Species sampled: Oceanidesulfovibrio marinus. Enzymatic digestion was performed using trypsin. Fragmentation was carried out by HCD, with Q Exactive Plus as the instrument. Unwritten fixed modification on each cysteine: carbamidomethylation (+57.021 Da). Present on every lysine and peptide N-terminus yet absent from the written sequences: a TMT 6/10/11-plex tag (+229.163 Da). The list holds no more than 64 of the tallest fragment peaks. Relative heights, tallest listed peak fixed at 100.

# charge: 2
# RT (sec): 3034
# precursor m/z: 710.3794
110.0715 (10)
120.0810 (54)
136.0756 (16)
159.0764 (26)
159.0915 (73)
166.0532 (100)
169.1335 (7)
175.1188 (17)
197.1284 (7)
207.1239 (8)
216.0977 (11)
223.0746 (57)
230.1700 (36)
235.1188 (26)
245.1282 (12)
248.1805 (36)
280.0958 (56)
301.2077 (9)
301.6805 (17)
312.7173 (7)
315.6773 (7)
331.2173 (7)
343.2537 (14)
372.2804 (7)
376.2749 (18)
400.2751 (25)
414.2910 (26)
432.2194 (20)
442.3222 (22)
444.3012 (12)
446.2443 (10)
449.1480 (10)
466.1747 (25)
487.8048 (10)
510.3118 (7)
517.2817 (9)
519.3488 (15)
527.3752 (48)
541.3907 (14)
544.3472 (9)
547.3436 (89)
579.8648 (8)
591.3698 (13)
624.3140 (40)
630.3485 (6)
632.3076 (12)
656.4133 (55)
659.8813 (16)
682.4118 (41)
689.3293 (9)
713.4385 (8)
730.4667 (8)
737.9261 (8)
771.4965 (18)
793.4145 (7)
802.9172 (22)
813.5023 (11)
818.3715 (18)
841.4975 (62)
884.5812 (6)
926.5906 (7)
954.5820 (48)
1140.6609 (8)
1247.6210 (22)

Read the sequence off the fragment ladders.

Precursor at m/z 710.3794 and 2+, hence neutral mass 1418.744 Da.

The y ions, taken from the C-terminus, build up from water plus a proton (19.018):
y1 166.0532: +147.0354 = M(+15.99)
y2 223.0746: +57.0214 = G
y3 280.0958: +57.0212 = G
y4 466.1747: +186.0789 = W
Beyond the last y ion, up to the whole peptide (MH+): 953.58 = a gap that this step does not resolve

b ladder from the N-terminus, baseline proton = 1.007:
b1 343.2537: +342.2464 = L/I with the terminal +229.16
b2 442.3222: +99.0685 = V
b3 541.3907: +99.0685 = V
b4 656.4133: +115.0226 = D
b5 713.4385: +57.0252 = G
b6 841.4975: +128.0590 = Q
b7 954.5820: +113.0845 = L/I
b8 1140.6609: +186.0789 = W
Taking water and the last b ion from MH+ leaves 261.08 = a gap, perhaps C(+57.02) + T, or M(+15.99) + N

Assigned peptide LVVDGQLWGGM(+15.99), theoretical mass 1418.743 Da. The ladders do not distinguish L from I.

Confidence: 0.99
Peaks accounted for:
- 166.0532: y1+ +M(+15.99)
- 223.0746: y2+ +G
- 280.0958: y3+ +G
- 466.1747: y4+ +W
- 343.2537: b1+ +L
- 442.3222: b2+ +V
- 541.3907: b3+ +V
- 656.4133: b4+ +D
- 713.4385: b5+ +G
- 841.4975: b6+ +Q
- 954.5820: b7+ +L
- 1140.6609: b8+ +W
- 159.0764: y2-CH4SO+
- 216.0977: y3-CH4SO+
- 813.5023: a6+
- 926.5906: a7+
- 159.0915: imm(W)
- 230.1700: intact tag